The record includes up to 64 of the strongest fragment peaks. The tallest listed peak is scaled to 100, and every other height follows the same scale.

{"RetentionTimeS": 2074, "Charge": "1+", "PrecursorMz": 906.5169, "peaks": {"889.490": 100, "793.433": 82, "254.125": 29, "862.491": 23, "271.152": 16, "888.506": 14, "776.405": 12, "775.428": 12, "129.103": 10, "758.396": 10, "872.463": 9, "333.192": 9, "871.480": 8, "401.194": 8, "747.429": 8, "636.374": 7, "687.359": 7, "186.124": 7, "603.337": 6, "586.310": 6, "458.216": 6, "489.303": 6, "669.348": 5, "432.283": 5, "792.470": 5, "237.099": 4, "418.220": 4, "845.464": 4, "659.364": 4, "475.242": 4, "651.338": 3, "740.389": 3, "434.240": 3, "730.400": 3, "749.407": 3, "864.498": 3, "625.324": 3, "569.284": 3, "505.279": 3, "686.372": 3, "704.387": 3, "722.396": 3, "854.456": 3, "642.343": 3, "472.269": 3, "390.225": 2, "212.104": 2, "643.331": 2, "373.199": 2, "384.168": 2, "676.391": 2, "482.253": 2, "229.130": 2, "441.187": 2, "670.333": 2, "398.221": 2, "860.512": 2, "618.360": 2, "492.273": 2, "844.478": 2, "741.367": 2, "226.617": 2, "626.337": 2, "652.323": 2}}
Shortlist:
  NRFGKTAL	very high, 99%
Error: +1.5 ppm
Intensity explained: 48%
Bond coverage: 7 of 7
From protein: Cyclin-dependent kinase 4 inhibitor D (CDKN2D, P55273)
Location: 39-46
What each peak is:
- int(GK), 186.124
- b2, 271.152
- int(FGK), 333.192
- a3, 390.225
- b3, 418.220
- y4, 432.283
- int(FGKT), 434.240
- b4-NH3, 458.216
- b4, 475.242
- y5, 489.303
- b5-NH3, 586.310
- b5, 603.337
- y6-H2O, 618.360
- y6, 636.374
- a6, 676.391
- b6-H2O, 686.372
- b6-NH3, 687.359
- b6, 704.387
- a7, 747.429
- b7-NH3, 758.396
- b7, 775.428
- y7, 792.470
- p-H2O, 888.506
- p-NH3, 889.490

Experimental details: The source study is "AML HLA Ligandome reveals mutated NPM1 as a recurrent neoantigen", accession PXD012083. The sample originates from Homo sapiens. Experimental condition: clinical group: acute myeloid leukemia; extract: HLA-bound peptides (immunoprecipitation). Protease digestion: not performed. Fragmentation technique: HCD.